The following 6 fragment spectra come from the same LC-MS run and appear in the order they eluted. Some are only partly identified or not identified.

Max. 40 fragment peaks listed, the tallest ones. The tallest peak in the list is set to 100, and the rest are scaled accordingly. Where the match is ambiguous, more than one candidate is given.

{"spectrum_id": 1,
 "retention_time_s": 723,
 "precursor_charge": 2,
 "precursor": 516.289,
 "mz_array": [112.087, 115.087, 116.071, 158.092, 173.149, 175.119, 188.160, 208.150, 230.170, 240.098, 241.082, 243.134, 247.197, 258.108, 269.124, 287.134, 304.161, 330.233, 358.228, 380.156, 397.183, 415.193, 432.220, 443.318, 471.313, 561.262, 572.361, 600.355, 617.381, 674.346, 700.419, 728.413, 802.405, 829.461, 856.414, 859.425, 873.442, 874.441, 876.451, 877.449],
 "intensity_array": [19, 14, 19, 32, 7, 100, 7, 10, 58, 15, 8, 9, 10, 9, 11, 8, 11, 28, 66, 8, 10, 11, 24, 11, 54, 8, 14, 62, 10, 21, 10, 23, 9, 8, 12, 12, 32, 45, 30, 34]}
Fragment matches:
| m/z | ion |
|---|---|
| 175.119 | y1 |
| 304.161 | y2 |
| 432.220 | y4 |
| 561.262 | y5 |
| 674.346 | y6 |
| 358.228 | b1 |
| 471.313 | b2 |
| 600.355 | b3 |
| 728.413 | b5 |
| 158.092 | y1-NH3 |
| 287.134 | y2-NH3 |
| 415.193 | y4-NH3 |
| 330.233 | a1 |
| 443.318 | a2 |
| 572.361 | a3 |
| 700.419 | a5 |
| 240.098 | internal-EGA-H2O |
| 243.134 | internal-LE |
| 258.108 | internal-EGA |
| 112.087 | imm(R-NH3) |
| 230.170 | whole tag |
Proposed sequence: (tmt)-QLEGAER [long shot]; or (tmt)-QLEGEAR [long shot]
Two adjacent residues could be the other way round.
Precursor neutral mass: 1030.563 Da

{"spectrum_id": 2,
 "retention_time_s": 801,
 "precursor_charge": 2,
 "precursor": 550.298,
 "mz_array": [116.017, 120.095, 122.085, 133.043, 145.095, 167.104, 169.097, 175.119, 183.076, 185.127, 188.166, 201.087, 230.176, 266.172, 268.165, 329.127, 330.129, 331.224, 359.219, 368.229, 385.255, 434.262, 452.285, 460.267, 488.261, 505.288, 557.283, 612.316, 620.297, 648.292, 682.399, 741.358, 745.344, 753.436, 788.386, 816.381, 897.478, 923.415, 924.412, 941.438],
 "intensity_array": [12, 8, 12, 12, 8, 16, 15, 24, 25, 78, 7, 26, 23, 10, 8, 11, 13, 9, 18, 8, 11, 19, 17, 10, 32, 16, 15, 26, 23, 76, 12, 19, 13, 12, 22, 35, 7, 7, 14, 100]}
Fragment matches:
| m/z | ion |
|---|---|
| 175.119 | y1 |
| 385.255 | y3 |
| 201.087 | b2 |
| 330.129 | b3 |
| 368.229 | y3-NH3 |
| 682.399 | y6-NH3 |
| 753.436 | y7-NH3 |
| 183.076 | b2-H2O |
Proposed sequence: (ac)-SAEASARPLR [likely]
Precursor neutral mass: 1098.581 Da

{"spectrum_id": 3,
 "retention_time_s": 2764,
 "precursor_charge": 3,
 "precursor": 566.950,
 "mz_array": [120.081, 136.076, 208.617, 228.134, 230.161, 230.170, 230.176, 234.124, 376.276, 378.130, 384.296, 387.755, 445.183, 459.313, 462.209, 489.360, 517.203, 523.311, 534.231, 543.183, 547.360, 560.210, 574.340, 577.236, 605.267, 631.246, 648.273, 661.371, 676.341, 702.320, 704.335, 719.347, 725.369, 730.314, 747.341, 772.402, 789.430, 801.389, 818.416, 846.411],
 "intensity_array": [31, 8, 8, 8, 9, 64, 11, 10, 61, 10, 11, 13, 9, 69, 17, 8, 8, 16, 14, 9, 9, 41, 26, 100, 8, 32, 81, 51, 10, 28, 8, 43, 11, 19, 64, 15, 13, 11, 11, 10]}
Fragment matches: nothing assigned
Proposed sequence: unidentified
Precursor neutral mass: 1697.828 Da

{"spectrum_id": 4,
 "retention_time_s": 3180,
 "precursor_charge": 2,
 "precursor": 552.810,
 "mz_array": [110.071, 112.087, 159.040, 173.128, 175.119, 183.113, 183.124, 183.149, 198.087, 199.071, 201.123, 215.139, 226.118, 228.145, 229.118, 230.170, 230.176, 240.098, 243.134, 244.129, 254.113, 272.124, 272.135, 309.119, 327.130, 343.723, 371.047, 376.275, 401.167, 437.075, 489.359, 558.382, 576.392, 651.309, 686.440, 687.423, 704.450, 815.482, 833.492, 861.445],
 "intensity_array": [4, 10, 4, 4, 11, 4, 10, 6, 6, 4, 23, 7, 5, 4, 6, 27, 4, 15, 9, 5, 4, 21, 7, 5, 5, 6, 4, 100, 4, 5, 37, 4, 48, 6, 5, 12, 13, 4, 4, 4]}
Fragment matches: nothing assigned
Proposed sequence: unknown
Precursor neutral mass: 1103.605 Da

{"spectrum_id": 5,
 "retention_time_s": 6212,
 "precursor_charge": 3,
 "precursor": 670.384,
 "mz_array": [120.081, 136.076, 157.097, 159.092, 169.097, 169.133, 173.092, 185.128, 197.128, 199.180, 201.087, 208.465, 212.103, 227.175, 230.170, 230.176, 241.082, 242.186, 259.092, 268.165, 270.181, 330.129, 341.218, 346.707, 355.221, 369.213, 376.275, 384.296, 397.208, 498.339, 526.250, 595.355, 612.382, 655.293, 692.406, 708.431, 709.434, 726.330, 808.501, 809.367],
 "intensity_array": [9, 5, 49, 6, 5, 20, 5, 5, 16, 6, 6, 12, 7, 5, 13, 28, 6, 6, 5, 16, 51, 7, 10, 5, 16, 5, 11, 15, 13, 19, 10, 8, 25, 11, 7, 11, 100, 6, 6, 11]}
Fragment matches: nothing assigned
Proposed sequence: none found
Precursor neutral mass: 2008.130 Da

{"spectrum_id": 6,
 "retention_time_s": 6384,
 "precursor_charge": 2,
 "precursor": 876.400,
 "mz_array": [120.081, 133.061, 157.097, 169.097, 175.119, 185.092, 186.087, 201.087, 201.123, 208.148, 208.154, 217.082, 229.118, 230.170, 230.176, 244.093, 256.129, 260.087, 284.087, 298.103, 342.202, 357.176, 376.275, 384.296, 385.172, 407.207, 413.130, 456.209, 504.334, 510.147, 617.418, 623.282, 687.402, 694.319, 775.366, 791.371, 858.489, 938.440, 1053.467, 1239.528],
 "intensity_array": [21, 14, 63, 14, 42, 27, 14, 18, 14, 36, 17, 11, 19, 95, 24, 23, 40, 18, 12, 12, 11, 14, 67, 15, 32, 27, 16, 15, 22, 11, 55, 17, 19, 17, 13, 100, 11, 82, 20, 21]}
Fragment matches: nothing assigned
Proposed sequence: no reliable match
Precursor neutral mass: 1750.785 Da

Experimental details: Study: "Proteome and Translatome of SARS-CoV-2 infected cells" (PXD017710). The material is from Homo sapiens. Conditions of this sample: run type: fraction series; material: cells; fraction: 1. Peptides were produced with trypsin as the protease. The instrument was Q Exactive HF, and the fragmentation method was HCD.